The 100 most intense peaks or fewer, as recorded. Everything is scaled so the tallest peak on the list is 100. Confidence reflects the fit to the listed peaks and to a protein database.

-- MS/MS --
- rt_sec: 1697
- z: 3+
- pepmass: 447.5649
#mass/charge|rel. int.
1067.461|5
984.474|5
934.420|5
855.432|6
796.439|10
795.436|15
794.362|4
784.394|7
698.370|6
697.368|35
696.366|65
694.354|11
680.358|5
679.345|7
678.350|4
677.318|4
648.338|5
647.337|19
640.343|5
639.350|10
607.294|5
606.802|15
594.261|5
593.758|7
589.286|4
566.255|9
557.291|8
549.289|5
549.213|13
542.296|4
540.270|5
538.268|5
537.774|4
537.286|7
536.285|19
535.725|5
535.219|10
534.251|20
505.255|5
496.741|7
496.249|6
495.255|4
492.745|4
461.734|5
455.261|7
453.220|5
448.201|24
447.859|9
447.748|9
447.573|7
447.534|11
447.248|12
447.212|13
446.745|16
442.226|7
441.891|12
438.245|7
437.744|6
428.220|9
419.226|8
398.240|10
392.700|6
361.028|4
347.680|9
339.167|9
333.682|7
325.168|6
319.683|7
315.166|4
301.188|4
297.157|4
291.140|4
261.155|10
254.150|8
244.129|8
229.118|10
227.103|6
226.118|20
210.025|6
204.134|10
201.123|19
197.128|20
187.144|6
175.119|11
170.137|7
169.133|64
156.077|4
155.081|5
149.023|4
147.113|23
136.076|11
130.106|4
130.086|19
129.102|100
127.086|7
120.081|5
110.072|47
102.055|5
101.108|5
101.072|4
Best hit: KDLEAHIDSANK
Match confidence: almost certain
Calculated mass: 1339.6732 Da | Precursor mass error: -0.2 ppm | Bond coverage: 11 of 11 | Source protein: Myosin-9 (MYH9, P35579) | Organism: Homo sapiens
Labelled peaks: 101.108 is a1 | 102.055 is imm E | 110.072 is imm H | 129.102 is y1-H2O | 130.086 is y1-NH3 | 130.106 is y1-H2O M+1 | 147.113 is y1 | 226.118 is b2-H2O | 227.103 is b2-NH3 | 244.129 is b2 | 261.155 is y2 | 315.166 is y3-NH3 | 339.167 is b6-NH3++ | 347.680 is b6++ | 392.700 is y7++ | 419.226 is y4 | 428.220 is y8++ | 441.891 is prec-NH3+++ | 442.226 is prec-NH3+++ M+1 | 453.220 is b8-NH3++ | 461.734 is b8++ | 492.745 is y9++ | 496.249 is b9-H2O++ | 496.741 is b9-NH3++ | 505.255 is b9++ | 534.251 is y5 | 540.270 is b5-NH3 | 549.289 is y10++ | 557.291 is b5 | 606.802 is y11++ | 647.337 is y6 | 648.338 is y6 M+1 | 677.318 is b6-NH3 | 694.354 is b6 | 784.394 is y7 | 855.432 is y8 | 984.474 is y9

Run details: The sample material stems from Homo sapiens. Sample details: material: lung tissue; clinical group: lung adenocarcinoma tumor; method: nanoLC-MS/MS, Q Exactive Plus, data-dependent, label-free. Spectra were acquired by HCD fragmentation.